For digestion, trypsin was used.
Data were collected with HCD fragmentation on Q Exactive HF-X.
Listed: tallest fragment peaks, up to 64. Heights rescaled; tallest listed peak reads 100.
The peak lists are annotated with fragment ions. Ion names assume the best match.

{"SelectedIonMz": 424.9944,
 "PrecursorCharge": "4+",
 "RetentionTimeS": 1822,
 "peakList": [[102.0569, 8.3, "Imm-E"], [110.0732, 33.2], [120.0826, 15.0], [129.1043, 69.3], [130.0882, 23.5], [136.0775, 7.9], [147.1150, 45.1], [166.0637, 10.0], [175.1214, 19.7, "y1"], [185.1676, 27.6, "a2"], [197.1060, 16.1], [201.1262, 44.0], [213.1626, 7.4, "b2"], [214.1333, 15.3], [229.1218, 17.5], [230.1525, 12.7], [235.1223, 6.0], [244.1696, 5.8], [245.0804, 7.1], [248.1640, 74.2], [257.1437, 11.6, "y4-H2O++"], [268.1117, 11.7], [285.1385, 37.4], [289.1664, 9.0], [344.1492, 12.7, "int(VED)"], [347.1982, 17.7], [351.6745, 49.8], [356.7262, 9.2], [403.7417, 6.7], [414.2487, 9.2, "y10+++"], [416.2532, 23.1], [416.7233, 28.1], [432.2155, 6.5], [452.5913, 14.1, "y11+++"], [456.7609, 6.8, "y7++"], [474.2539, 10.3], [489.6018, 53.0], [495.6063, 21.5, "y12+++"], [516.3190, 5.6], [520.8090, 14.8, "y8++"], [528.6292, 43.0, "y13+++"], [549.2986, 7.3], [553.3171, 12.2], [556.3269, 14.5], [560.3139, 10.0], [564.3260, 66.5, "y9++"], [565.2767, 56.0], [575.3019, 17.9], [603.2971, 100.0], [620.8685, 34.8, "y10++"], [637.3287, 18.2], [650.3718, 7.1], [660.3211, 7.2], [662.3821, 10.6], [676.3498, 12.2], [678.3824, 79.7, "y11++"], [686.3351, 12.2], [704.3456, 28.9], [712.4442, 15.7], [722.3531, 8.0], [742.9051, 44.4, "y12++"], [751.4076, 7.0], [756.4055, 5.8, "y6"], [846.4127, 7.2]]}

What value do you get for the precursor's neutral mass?
Taking the proton mass 1.00728 off the m/z and then multiplying by 4 gives 1695.948 Da.

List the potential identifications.
IVEDISKRPQVQER
Confidence in the match: 99%
Not ruled out: -

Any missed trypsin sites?
1 skipped, after K7.

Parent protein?
GTP cyclohydrolase 1 (folE, A0A1D2KB87, Brochothrix thermosphacta), residues 108 to 121.